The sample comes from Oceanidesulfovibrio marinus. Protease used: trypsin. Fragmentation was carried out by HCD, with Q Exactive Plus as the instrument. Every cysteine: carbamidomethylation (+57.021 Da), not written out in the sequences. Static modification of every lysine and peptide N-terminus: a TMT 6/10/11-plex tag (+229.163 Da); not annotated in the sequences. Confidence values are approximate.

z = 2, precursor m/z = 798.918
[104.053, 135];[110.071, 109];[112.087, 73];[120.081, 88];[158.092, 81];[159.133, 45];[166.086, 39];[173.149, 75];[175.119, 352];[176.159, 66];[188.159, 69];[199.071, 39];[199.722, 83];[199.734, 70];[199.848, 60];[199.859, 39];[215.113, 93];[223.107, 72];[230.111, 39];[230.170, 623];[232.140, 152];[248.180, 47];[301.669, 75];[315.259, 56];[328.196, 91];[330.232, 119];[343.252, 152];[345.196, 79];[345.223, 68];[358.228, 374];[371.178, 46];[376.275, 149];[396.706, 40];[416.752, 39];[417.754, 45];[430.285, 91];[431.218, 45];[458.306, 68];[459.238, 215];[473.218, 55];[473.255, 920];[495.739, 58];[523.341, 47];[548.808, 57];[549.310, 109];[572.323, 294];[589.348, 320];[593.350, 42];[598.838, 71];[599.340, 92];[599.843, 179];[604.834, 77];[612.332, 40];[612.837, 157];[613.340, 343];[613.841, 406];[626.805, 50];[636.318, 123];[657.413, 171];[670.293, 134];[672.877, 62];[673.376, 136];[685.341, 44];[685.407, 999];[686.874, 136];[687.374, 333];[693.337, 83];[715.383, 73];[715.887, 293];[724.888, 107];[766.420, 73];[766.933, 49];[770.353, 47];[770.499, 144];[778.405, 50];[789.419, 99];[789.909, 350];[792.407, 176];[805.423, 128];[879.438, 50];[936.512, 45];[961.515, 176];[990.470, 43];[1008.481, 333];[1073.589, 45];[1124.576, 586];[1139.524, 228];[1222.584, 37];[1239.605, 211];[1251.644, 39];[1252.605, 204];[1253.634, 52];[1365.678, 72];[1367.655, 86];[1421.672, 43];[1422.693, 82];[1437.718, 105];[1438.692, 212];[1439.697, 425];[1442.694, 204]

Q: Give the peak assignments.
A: 175.119 y1 +R; 232.140 y2 +G; 345.223 y3 +I; 458.306 y4 +L; 589.348 y5 +M; 805.423 y7 +SE; 961.515 y9 +GV; 1124.576 y10 +Y; 1239.605 y11 +N(deam); 358.228 b1 +Q; 473.255 b2 +N(deam); 636.318 b3 +Y; 693.337 b4 +G; 792.407 b5 +V; 879.438 b6 +S; 1008.481 b7 +E; 1139.524 b8 +M; 1252.605 b9 +L; 1365.678 b10 +I; 158.092 y1-NH3; 215.113 y2-NH3; 328.196 y3-NH3; 572.323 y5-NH3; 1222.584 y11-NH3; 990.470 b7-H2O; 330.232 a1; 789.909 prec-H2O++; 104.053 immonium M; 112.087 immonium R-NH3; 230.170 cleaved tag

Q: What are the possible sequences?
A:
1. QN(deam)YGVSEMLIGR	high

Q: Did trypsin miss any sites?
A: Zero.

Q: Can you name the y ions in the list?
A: y1, y2, y3, y4, y5, y7, y9, y10 and y11.

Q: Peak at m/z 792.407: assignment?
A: The identity of the m/z 792.407 peak is b5: the first 5 residues (QNYGV), charge 1+.